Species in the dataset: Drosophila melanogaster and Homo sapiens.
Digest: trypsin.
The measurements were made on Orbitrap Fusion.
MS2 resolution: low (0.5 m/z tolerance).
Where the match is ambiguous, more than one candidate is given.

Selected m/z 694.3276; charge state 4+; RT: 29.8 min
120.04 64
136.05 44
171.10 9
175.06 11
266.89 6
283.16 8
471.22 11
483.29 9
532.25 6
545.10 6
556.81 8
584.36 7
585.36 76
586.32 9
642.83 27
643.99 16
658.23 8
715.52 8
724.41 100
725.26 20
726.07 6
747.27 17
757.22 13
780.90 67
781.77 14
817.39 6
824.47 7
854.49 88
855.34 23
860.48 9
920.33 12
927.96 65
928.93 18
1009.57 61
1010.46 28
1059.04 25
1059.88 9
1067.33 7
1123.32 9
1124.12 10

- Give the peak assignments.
  175.06: y1 +R | 556.81: y9++ | 585.36: y10++ +G | 642.83: y11++ +D | 724.41: y12++ +Y | 483.29: y12+++ | 780.90: y13++ +L | 854.49: y14++ +F | 927.96: y15++ +F | 1059.04: y17++ +VY | 1123.32: y18++ +E | 171.10: b2 +IG | 658.23: b7 | 920.33: b9 +VY | 1067.33: b10 +F | 824.47: b22+++ | 584.36: y5-NH3 | 715.52: y12-H2O++ | 757.22: b8 or y6 | 1009.57: y16++ or b18++ | 120.04: F immonium | 136.05: Y immonium

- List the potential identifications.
  IGGDDAEVYFFLYDGSHMRPLSER (almost certain)

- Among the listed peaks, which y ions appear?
  y1, y9, y10, y11, y12, y13, y14, y15, y17 and y18.

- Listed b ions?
  b2, b7, b9, b10 and b22.

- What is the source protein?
  Sponge, isoform E (spg, Q9VAS8, Drosophila melanogaster), residues 211 to 234.